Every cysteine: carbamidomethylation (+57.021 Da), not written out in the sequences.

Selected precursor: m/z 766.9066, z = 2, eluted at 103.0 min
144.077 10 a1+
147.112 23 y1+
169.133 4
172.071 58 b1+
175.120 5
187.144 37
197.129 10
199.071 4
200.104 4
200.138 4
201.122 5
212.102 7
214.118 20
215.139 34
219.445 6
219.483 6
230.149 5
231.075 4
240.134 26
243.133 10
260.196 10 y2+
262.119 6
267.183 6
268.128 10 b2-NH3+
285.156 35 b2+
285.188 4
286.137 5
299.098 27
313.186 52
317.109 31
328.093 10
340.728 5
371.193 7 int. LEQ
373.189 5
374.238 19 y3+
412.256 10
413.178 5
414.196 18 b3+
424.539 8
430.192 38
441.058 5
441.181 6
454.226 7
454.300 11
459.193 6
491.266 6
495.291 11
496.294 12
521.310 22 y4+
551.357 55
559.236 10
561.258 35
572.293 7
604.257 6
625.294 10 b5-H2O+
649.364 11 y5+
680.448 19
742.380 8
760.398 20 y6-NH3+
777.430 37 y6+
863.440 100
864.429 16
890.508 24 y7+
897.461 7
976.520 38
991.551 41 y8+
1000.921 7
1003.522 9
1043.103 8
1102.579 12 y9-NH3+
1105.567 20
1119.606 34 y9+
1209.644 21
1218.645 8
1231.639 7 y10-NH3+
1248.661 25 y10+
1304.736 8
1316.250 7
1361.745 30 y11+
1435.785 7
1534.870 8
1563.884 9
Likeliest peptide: (+43.01)-QLEQTLQQFNIK
Chance of being right: 99%
Mass error: -0.5 ppm | From protein: Arfaptin-2 (ARFIP2, P53365) | Organism: Homo sapiens | Order taken from the database: none

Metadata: Sample origin: Homo sapiens. Experimental condition: strain: NB4; material: cells; medium: RPMI-1640; method: label-free nanoLC-MS/MS, Q Exactive, Top10 HCD. Digestion of the proteins employed trypsin. Peptide fragmentation: HCD.